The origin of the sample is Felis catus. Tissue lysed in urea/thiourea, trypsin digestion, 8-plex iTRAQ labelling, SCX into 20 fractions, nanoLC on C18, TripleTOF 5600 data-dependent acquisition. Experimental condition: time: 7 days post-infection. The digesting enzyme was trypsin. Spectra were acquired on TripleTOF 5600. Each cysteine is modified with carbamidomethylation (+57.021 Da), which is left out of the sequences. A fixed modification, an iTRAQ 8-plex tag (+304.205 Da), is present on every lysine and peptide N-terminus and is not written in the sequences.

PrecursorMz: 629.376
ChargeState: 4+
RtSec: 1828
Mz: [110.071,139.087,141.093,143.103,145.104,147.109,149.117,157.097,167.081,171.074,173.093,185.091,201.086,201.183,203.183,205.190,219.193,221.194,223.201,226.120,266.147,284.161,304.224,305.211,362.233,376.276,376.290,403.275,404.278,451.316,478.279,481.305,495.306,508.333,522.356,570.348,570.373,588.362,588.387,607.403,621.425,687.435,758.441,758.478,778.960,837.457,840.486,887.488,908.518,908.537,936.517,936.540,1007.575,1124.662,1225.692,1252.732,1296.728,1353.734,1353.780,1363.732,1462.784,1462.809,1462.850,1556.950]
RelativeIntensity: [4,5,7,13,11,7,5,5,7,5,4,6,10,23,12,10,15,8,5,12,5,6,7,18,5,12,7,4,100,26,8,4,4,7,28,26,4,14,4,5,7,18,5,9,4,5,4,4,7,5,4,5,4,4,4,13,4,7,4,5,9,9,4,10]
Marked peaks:
451.32	y1 +K
522.36	y2 +A
621.43	y3 +V
1556.95	y12
778.96	y12^2
1007.58	y17^2
404.28	b1 +V
588.36	b3 +PS
687.44	b4 +V
758.48	b5 +A
1296.73	b10
570.35	b3-H2O
376.29	a1
157.10	internal PS-CO
167.08	internal PS-H2O
173.09	internal AE-CO
185.09	internal PS
201.09	internal AE
226.12	internal PQ
266.15	internal PSV-H2O
284.16	internal PSV
305.21	cleaved tag
Best candidate: VPSVAEAPQLRPSGTVVAK
Probability correct: 0.99
Elemental formula: C98[13C]14H192N30[15N]2O32 | Intensity explained: 53% | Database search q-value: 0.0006 | Protein match: KN motif and ankyrin repeat domain-containing protein 2 (KANK2, A0ABI7YVR2) | Position in protein: 538-556